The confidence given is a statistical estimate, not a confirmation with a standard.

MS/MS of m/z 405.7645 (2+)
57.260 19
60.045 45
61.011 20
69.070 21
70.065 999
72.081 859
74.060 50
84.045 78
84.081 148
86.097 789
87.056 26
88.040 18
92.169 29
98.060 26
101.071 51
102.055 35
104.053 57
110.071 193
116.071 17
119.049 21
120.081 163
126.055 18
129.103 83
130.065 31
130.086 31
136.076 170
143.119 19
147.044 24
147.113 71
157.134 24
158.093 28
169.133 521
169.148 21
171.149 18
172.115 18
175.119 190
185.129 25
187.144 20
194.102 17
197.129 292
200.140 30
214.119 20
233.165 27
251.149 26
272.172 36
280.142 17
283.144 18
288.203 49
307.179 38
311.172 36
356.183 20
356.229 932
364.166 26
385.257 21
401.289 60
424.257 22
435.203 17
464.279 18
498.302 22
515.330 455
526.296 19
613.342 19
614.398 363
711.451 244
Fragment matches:
mz,ion
70.065,Imm-P
72.081,Imm-V
86.097,Imm-L/I
87.056,Imm-N
158.093,y1-NH3
169.133,a2
175.119,y1
197.129,b2
214.119,int VN
288.203,y2
311.172,int PVN
356.229,y6^2+
401.289,y3
424.257,int PVNL
498.302,y4-NH3
515.330,y4
614.398,y5
711.451,y6
Proposed sequence: VPVNLLR - 99%
PTMs: none
Chemical formula: C37H67N11O9
Calculated monoisotopic mass: 809.5123 Da
Precursor mass error: +2.6 ppm
Bonds covered: 6 of 6
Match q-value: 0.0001
From protein: Cytoplasmic dynein 1 heavy chain 1 (Dync1h1, Q9JHU4)
Stretches of unproven order: none

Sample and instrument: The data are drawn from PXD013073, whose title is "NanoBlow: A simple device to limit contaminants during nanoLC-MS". In terms of species, the sample is from Mus musculus. Conditions of this sample: material: brain tryptic digest; dose: 100 ng peptide injected. Proteins were cut into peptides with trypsin. Instrument: Q Exactive; fragmentation: HCD.